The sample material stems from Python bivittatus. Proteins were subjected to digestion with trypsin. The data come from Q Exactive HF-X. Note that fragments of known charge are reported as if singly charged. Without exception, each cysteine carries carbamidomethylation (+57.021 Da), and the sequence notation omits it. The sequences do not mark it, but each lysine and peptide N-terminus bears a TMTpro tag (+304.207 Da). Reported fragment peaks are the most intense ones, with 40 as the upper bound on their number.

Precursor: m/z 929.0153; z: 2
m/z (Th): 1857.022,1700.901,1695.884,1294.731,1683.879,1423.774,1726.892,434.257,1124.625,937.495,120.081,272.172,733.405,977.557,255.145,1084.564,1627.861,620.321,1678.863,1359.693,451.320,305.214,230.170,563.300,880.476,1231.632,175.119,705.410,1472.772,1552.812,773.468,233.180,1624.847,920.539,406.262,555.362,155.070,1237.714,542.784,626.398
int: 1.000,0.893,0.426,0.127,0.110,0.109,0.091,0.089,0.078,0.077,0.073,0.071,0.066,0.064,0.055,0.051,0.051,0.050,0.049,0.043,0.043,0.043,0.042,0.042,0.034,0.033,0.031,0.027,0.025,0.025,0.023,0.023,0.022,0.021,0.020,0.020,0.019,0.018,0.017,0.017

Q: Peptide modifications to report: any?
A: No, nothing to report.

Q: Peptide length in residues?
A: Peptide length = 14 residues.

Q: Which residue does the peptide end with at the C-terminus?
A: R = arginine.

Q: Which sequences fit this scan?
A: EEGIFGFFAGLIPR
Probability correct: 99%

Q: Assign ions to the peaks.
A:
| m/z | ion |
|---|---|
| 120.081 | imm F |
| 175.119 | y1 |
| 255.145 | y2-NH3 |
| 272.172 | y2 |
| 305.214 | whole tag |
| 406.262 | a1 |
| 434.257 | b1 |
| 555.362 | y5 |
| 563.300 | b2 |
| 620.321 | b3 |
| 626.398 | y6 |
| 705.410 | a4 |
| 733.405 | b4 |
| 773.468 | y7 |
| 880.476 | b5 |
| 920.539 | y8 |
| 937.495 | b6 |
| 977.557 | y9 |
| 1084.564 | b7 |
| 1124.625 | y10 |
| 1231.632 | b8 |
| 1237.714 | y11 |
| 1294.731 | y12 |
| 1359.693 | b10 |
| 1423.774 | y13 |
| 1472.772 | b11 |
| 1857.022 | prec |